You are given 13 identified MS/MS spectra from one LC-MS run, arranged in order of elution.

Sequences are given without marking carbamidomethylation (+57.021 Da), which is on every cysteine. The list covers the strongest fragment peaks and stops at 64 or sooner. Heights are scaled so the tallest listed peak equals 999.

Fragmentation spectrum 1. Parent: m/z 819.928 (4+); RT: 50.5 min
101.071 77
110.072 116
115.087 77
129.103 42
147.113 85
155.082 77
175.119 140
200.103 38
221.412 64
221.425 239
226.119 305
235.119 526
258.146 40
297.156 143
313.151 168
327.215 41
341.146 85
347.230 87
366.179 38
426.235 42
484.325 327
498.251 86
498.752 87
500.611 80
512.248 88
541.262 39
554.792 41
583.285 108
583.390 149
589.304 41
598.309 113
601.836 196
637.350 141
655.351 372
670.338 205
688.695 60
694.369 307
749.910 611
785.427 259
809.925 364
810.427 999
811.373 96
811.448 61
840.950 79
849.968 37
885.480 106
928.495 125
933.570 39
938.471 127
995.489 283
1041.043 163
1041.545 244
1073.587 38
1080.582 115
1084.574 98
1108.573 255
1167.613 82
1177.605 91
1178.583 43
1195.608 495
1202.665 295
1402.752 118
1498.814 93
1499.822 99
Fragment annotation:
ion	m/z
y1 +R	175.12
y4 +PVL	484.33
y5 +V	583.39
y8 +NHV	933.57
y11 +PGD	1202.67
y11²⁺	601.84
y12²⁺ +A	637.35
y14 +PQ	1498.81
y14²⁺	749.91
y15²⁺ +A	785.43
y18²⁺ +SAQ	928.50
y20²⁺ +PQ	1041.04
y20³⁺	694.37
y21²⁺ +S	1084.57
b3 +RVA	327.22
b7	655.35
b10 +PGE	938.47
b11 +G	995.49
b11²⁺	498.25
b12 +I	1108.57
b12²⁺	554.79
b13 +S	1195.61
b13²⁺	598.31
y16-NH3²⁺	840.95
b13-H2O	1177.61
b13-NH3	1178.58
b13-H2O²⁺	589.30
a12	1080.58
a13	1167.61
internal GP	155.08
internal AQ	200.10
internal PQ	226.12
internal VAS	258.15
internal QAP	297.16
internal SPQ	313.15
internal PGEG	341.15
internal ISPQ	426.24
internal PQSAQ	512.25
internal PGEGIS	541.26
internal PQSAQA	583.29
immonium Q	101.07
immonium H	110.07
b11²⁺ 13C	498.75
y20²⁺ 13C	1041.55
y14 13C	1499.82
Call: RVASGPSPGEGISPQSAQAPQAPGDNHVVPVLR isolated at M+1 (0.90)

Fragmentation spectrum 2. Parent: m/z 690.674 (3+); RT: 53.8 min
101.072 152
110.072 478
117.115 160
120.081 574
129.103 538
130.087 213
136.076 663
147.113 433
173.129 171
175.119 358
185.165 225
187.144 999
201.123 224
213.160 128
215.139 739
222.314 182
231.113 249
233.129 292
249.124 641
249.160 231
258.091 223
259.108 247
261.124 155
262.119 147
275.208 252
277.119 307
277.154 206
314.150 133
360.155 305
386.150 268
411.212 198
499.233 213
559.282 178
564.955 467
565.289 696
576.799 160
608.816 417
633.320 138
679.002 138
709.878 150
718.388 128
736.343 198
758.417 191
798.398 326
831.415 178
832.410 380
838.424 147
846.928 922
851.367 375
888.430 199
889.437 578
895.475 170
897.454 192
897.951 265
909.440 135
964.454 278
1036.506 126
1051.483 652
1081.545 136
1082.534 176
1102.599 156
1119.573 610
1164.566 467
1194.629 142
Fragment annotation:
ion	m/z
y1 +K	147.11
y2 +K	275.21
y7	758.42
y8 +H	895.48
y10 +AD	1081.55
y11 +L	1194.63
y13²⁺ +QL	718.39
y14²⁺ +C	798.40
y15²⁺ +P	846.93
y15³⁺	564.96
y16²⁺ +T	897.45
b2 +Q(deam)F	277.12
y1-H2O	129.10
y1-NH3	130.09
y13-NH3²⁺	709.88
y15-NH3²⁺	838.42
b2-H2O	259.11
b3-H2O	360.16
a2	249.12
internal PCQ	386.15
internal PCQL	499.23
immonium Q	101.07
immonium H	110.07
immonium F	120.08
y15³⁺ 13C	565.29
y16²⁺ 13C	897.95
Call: Q(deam)FTPCQLLADHANSPNKK (0.99)

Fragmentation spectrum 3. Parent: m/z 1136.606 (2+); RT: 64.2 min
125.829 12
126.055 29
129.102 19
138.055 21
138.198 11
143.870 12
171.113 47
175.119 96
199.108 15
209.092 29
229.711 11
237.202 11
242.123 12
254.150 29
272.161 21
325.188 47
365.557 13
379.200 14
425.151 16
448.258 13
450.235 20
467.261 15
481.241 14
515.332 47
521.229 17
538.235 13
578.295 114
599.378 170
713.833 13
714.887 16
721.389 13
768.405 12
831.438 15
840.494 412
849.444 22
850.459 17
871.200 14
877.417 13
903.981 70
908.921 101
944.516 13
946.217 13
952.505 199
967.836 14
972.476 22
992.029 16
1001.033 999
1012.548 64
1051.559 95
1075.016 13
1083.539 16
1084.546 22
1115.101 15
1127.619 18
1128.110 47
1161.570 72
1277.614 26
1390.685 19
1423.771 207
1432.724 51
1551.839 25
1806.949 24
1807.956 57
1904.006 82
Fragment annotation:
ion	m/z
y1 +R	175.12
y4 +QLV	515.33
y7 +PVE	840.49
y9 +GD	1012.55
y12 +PWK	1423.77
y13 +Q	1551.84
y16 +PSA	1806.95
y16²⁺	903.98
y17 +P	1904.01
y17²⁺	952.51
y18²⁺ +P	1001.03
y19²⁺ +T	1051.56
b2 +VA	171.11
b3 +T	272.16
b8	721.39
b9 +Q	849.44
b14	1432.72
y18-H2O²⁺	992.03
b3-H2O	254.15
b5-H2O	448.26
b9-H2O	831.44
internal TP	199.11
internal PPPS	379.20
internal PPPSA	450.24
internal PPSAQ	481.24
internal PPPSAQ	578.30
Call: VATPPPSAQPWKGDPVEQLVR (0.99)

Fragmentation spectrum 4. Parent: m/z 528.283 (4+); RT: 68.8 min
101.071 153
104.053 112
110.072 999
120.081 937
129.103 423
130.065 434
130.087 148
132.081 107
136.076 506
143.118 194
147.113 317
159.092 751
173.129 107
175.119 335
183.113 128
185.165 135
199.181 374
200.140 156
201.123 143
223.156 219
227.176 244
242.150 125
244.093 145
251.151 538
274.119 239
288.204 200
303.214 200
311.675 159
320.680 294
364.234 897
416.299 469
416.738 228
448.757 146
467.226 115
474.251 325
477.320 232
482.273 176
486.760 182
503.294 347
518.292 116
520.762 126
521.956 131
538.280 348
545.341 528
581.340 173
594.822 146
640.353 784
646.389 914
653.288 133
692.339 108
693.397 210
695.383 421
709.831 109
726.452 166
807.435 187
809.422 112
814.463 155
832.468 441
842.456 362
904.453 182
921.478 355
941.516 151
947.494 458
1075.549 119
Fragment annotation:
ion	m/z
y1 +K	147.11
y2 +R	303.21
y3 +I	416.30
y4 +E	545.34
y5 +T	646.39
y6 +W	832.47
y6²⁺	416.74
y7 +D	947.49
y7²⁺	474.25
y8 +Q	1075.55
y8²⁺	538.28
y9²⁺ +L	594.82
b2 +LL	227.18
b3 +H	364.23
b4 +I	477.32
b6 +TD	693.40
b7 +N	807.44
b8 +N	921.48
y1-H2O	129.10
y1-NH3	130.09
y3-NH3²⁺	200.14
y6-H2O	814.46
b8-NH3	904.45
a2	199.18
internal LH-CO	223.16
internal LQ	242.15
internal QD	244.09
internal LH	251.15
internal HITD	467.23
immonium Q	101.07
immonium H	110.07
immonium W	159.09
Call: LLHITDNNLQDWTEIRK isolated at M+1 (0.90)

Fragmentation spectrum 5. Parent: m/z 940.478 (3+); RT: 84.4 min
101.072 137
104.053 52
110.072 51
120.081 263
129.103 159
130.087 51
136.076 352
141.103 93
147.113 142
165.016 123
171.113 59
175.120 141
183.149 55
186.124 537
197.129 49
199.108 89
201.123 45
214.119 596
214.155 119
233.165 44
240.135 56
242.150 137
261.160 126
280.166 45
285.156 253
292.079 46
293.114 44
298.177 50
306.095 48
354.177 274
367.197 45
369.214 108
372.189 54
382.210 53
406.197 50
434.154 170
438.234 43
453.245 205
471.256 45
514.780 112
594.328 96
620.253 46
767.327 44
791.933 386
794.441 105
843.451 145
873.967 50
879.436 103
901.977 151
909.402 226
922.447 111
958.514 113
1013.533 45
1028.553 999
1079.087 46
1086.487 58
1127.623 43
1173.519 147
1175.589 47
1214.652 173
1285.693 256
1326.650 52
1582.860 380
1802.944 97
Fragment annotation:
ion	m/z
y1 +K	147.11
y3 +GY	367.20
y5 +IN	594.33
y7 +SI	794.44
y9 +PH	1028.55
y9²⁺	514.78
y10 +V	1127.62
y11 +S	1214.65
y12 +A	1285.69
y15 +PTV	1582.86
y15²⁺	791.93
y17 +GY	1802.94
y17²⁺	901.98
y1-H2O	129.10
y1-NH3	130.09
internal PTV-H2O	280.17
internal ING	285.16
internal PTV	298.18
internal PTVA	369.21
immonium Q	101.07
immonium H	110.07
immonium Y	136.08
Call: (carb)-NVASVCLQTGYPTVASVPHSIINGYK isolated at M+1 (0.85); alternatively something else (0.15)

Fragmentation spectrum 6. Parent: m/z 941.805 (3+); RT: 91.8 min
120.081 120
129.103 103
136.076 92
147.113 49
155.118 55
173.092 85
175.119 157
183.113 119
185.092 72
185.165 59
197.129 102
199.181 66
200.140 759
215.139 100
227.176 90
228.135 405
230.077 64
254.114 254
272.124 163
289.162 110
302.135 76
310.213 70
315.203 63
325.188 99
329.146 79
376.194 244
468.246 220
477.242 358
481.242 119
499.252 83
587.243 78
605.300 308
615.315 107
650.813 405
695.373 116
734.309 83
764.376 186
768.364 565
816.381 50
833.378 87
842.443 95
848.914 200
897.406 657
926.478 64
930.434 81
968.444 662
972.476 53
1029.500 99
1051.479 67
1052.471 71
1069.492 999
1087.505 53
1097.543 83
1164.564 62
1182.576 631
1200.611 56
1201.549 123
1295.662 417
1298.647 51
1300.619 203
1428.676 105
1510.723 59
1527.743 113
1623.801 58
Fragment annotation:
ion	m/z
y1 +R	175.12
y2 +N	289.16
y3 +S	376.19
y4 +T	477.24
y5 +Q	605.30
y6 +Y	768.36
y7 +E	897.41
y8 +A	968.44
y9 +T	1069.49
y10 +L	1182.58
y11 +L	1295.66
y14 +DNV	1623.80
b2 +NL	228.14
b3 +P	325.19
b5 +SS	499.25
b7 +PV	695.37
b8 +F	842.44
b14	1428.68
b15 +V	1527.74
y9-H2O	1051.48
y9-NH3	1052.47
y10-H2O	1164.56
b5-H2O	481.24
b15-NH3	1510.72
a2	200.14
internal TA	173.09
internal PS	185.09
internal PV	197.13
internal LL-CO	199.18
internal LT	215.14
internal LL	227.18
internal DN	230.08
internal PSS-H2O	254.11
internal PSS	272.12
internal TAE	302.14
internal NVD	329.15
internal PSSPV	468.25
internal PSSPVF	615.32
immonium F	120.08
immonium Y	136.08
Call: NLPSSPVFGSNVDNVLLTAEYQTSNR isolated at M+1 (0.90)

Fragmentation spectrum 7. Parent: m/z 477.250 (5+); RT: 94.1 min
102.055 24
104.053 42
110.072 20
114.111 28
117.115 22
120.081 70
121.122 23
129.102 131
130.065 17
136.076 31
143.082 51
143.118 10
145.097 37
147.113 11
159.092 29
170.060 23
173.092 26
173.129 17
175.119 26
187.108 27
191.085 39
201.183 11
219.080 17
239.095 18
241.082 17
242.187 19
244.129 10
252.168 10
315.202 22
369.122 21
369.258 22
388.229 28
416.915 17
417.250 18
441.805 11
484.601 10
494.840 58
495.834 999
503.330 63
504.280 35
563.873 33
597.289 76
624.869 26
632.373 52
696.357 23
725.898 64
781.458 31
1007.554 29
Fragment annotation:
ion	m/z
y1 +K	147.11
y4 +SIR	503.33
y4²⁺	252.17
y5 +E	632.37
y8 +DFL	1007.55
y8²⁺	504.28
y10²⁺ +LK	624.87
y10³⁺	416.92
y12²⁺ +SD	725.90
y1-H2O	129.10
b2-H2O	241.08
b5-H2O	597.29
b6-H2O	696.36
a1	102.06
immonium M	104.05
immonium F	120.08
y10³⁺ 13C	417.25
Call: EEIKDVSMSDLKDFLESIRK (0.90)

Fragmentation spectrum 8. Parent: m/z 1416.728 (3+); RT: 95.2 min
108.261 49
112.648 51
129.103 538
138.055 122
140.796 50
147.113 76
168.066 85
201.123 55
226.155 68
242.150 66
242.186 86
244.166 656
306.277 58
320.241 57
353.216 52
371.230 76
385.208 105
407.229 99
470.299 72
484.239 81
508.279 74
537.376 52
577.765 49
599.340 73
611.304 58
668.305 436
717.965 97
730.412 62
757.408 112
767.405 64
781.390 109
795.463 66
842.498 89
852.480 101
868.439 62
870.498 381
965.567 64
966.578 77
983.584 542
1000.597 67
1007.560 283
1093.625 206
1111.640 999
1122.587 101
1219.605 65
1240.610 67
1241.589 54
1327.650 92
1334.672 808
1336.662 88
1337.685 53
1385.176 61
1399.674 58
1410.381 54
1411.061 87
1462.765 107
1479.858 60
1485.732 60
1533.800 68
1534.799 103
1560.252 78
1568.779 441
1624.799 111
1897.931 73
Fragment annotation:
ion	m/z
y1 +K	147.11
y2 +P	244.17
y3 +Y	407.23
y4 +T	508.28
y5 +C	668.31
y6 +I	781.39
y8 +LL	1007.56
y9 +D	1122.59
y11 +PD	1334.67
y12 +K	1462.77
y13 +A	1533.80
y13²⁺	767.41
y27²⁺	1568.78
b2 +LK	242.19
b3 +E	371.23
b4 +V	470.30
b5 +E	599.34
b7 +GT	757.41
b8 +L	870.50
b9 +L	983.58
b10 +Q	1111.64
b14	1479.86
y1-H2O	129.10
y2-H2O	226.16
y10-H2O	1219.61
y27-NH3²⁺	1560.25
b3-H2O	353.22
b8-H2O	852.48
b9-H2O	965.57
b10-H2O	1093.63
a8	842.50
precursor-H2O³⁺	1410.38
internal TV	201.12
internal LQ	242.15
internal PATVD	484.24
b9-H2O 13C	966.58
y13 13C	1534.80
Call: LKEVEGTLLQPATVDNWSQIQSFEAKPDDLLICTYPK isolated at M+1 (0.90)

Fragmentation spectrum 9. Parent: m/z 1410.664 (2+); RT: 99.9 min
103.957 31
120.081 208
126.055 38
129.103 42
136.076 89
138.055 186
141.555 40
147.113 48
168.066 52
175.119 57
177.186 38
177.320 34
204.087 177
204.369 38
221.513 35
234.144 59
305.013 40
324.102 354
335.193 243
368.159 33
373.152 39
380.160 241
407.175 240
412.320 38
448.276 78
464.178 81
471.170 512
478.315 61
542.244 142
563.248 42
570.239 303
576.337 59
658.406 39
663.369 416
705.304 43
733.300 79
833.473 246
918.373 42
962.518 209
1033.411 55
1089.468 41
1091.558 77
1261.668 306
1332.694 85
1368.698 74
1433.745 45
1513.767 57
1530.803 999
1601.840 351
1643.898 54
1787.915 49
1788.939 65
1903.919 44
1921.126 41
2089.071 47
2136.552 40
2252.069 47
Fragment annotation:
ion	m/z
y1 +K	147.11
y2 +S	234.14
y3 +T	335.19
y4 +I	448.28
y5 +Q	576.34
y6 +S	663.37
y8 +GI	833.47
y9 +E	962.52
y10 +E	1091.56
y12 +GL	1261.67
y13 +A	1332.69
y14 +T	1433.75
y15 +P	1530.80
y16 +A	1601.84
y17 +W	1787.92
b2 +YC	324.10
b3 +F	471.17
b4 +V	570.24
b5 +Y	733.30
b7 +GQ	918.37
b8 +D	1033.41
y1-H2O	129.10
y15-NH3	1513.77
a4	542.24
a5	705.30
internal DWA	373.15
internal CFV	407.18
internal YGQD	464.18
immonium F	120.08
immonium Y	136.08
Call: YCFVYGQDWAPTAGLEEGISQITSK (0.99)

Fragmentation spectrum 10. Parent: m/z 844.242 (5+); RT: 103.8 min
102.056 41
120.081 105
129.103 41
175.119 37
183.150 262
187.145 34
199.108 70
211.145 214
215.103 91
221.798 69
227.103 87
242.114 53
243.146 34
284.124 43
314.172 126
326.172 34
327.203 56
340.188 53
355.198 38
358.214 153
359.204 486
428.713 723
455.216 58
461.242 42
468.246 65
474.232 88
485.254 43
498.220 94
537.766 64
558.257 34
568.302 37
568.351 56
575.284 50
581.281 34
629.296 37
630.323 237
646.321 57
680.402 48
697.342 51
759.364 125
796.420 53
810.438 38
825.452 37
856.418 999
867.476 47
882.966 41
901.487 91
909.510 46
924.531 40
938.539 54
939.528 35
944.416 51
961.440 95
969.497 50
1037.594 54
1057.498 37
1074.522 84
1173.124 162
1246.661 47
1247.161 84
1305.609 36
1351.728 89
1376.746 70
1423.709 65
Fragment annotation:
ion	m/z
y1 +R	175.12
y3 +PS	359.20
y4 +D	474.23
y6 +GV	630.32
y7 +E	759.36
y8 +P	856.42
y8²⁺	428.71
y9 +L	969.50
y9²⁺	485.25
y13	1423.71
y16²⁺ +VNK	882.97
y21²⁺	1173.12
y22²⁺ +F	1246.66
y24²⁺ +PI	1351.73
y24³⁺	901.49
b2 +VD	215.10
b3 +V	314.17
b4 +F	461.24
b5 +N	575.28
b6 +A	646.32
b9 +NSN	961.44
b10 +L	1074.52
b13 +SSG	1305.61
b5-NH3	558.26
b6-NH3	629.30
b9-NH3	944.42
b10-NH3	1057.50
internal PL-CO	183.15
internal PE-CO	199.11
internal PL	211.15
internal PE	227.10
internal SGP	242.11
internal NK	243.15
internal PEG	284.12
internal PVE	326.17
internal LVN	327.20
internal PLE	340.19
internal SGPL	355.20
internal PIF	358.21
internal PVEE	455.22
internal PLEQ	468.25
internal PEGVD	498.22
internal PVEEL	568.30
internal PLPIF	568.35
internal PLEQLV	680.40
immonium E	102.06
immonium F	120.08
y22²⁺ 13C	1247.16
Call: VDVFNANSNLSSGPLPIFPLEQLVNKPVEELPEGVDPSR (0.99)

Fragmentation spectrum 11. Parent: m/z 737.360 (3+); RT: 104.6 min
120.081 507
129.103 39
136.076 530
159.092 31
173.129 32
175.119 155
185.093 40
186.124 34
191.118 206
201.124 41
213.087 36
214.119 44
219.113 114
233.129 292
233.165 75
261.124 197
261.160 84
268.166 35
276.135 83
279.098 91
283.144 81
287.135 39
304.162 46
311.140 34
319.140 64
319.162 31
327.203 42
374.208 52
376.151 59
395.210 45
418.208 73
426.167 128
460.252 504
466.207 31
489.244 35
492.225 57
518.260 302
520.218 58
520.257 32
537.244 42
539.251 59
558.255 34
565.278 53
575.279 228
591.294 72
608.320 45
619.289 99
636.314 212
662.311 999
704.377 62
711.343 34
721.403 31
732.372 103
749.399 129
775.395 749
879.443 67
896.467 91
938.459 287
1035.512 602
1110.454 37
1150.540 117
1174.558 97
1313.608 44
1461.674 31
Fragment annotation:
ion	m/z
y1 +R	175.12
y2 +E	304.16
y4 +GV	460.25
y5 +D	575.28
y6 +S	662.31
y7 +L	775.40
y8 +Y	938.46
y9 +P	1035.51
y9²⁺	518.26
y10 +D	1150.54
y11 +Y	1313.61
b2 +AF	219.11
b3 +G	276.14
b5 +FN	537.24
b6 +V	636.31
b7 +L	749.40
b8 +F	896.47
b10 +YD	1174.56
y2-NH3	287.14
y5-NH3	558.26
b5-NH3	520.22
b6-NH3	619.29
b7-NH3	732.37
b8-NH3	879.44
a2	191.12
a6	608.32
a7	721.40
internal LS-CO	173.13
internal DP-CO	185.09
internal NV-CO	186.12
internal LS	201.12
internal DP	213.09
internal NV	214.12
internal PY-CO	233.13
internal LF-CO	233.17
internal PY	261.12
internal LF	261.16
internal YD	279.10
internal FY-CO	283.14
internal FY	311.14
internal GFN	319.14
internal NVL	327.20
internal PYL	374.21
internal YDP	376.15
internal GFNV	418.21
internal FYD	426.17
internal FGFN	466.21
internal LFYD	539.25
immonium F	120.08
immonium Y	136.08
Call: AFGFNVLFYDPYLSDGVER isolated at M+1 (0.90)

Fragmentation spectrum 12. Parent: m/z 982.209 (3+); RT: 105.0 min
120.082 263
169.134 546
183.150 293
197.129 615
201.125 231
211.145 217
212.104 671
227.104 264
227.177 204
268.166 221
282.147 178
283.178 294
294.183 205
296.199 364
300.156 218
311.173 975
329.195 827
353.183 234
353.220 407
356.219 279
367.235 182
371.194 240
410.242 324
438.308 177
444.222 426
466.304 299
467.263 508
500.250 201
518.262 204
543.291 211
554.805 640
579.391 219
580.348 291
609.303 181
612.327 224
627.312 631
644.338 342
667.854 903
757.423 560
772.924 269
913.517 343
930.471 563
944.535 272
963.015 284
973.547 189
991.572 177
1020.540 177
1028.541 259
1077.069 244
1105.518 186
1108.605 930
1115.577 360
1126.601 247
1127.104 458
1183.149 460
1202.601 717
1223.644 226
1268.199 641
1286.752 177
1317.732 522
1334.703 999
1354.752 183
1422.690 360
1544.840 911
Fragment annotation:
ion	m/z
y10	1108.61
y10²⁺	554.81
y12 +PE	1334.70
y12²⁺	667.85
y14 +PL	1544.84
y14²⁺	772.92
y18²⁺	963.02
y20²⁺ +LD	1077.07
y21²⁺ +V	1126.60
y22²⁺ +L	1183.15
y24²⁺ +GI	1268.20
y25²⁺ +V	1317.73
b2 +(carb)-AP	212.10
b3 +V	311.17
b4 +V	410.24
b5 +G	467.26
b6 +I	580.35
a3	283.18
internal PV-CO	169.13
internal PL-CO	183.15
internal PV	197.13
internal LS	201.13
internal PL	211.15
internal PE	227.10
internal IL	227.18
internal EVA-H2O	282.15
internal PVV	296.20
internal EVA	300.16
internal PVVG	353.22
internal PVVGI	466.30
internal PVVGIL	579.39
y21²⁺ 13C	1127.10
Call: (carb)-APVVGILVLDGHSVPLPEPLEVAHDLSK (0.90)

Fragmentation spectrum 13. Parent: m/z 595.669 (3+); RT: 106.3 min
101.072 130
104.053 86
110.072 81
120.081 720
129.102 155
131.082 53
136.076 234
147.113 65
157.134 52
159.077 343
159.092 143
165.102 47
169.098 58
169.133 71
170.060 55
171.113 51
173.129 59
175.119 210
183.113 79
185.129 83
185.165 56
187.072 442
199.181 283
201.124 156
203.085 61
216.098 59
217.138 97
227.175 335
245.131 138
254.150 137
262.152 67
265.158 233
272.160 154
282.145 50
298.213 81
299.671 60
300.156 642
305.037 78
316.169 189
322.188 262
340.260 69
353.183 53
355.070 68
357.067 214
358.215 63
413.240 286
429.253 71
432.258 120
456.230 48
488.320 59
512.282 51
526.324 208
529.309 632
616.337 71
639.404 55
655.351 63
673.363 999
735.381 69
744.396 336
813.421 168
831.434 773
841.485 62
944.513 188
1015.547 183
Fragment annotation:
ion	m/z
y1 +R	175.12
y4 +TVG	432.26
y5 +P	529.31
y5²⁺	265.16
y6 +S	616.34
y7 +G	673.36
y8 +A	744.40
y9 +S	831.43
y10 +L	944.51
y11 +A	1015.55
b2 +DA	187.07
b3 +L	300.16
b4 +L	413.24
b5 +L	526.32
b6 +L	639.40
b8 +MA	841.49
y5-NH3	512.28
y6-H2O²⁺	299.67
y7-H2O	655.35
y9-H2O	813.42
b3-H2O	282.15
a2	159.08
a3	272.16
internal AL-CO	157.13
internal LS-CO	173.13
internal LS-H2O	183.11
internal AL	185.13
internal LL-CO	199.18
internal LS	201.12
internal MA	203.09
internal SAG	216.10
internal LM-CO	217.14
internal LL	227.18
internal LM	245.13
internal ALL	298.21
internal LMA	316.17
internal LLL	340.26
internal LLM	358.22
internal LLMA	429.25
immonium M	104.05
Call: DALLLLMALSAGSPTVGR (0.99)

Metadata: The sample was taken from Homo sapiens. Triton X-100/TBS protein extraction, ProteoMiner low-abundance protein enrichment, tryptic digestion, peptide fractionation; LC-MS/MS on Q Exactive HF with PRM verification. Sample details: material: kidney tissue; method: LC-MS/MS, Q Exactive HF. Enzyme: trypsin. Ion dissociation was performed by HCD.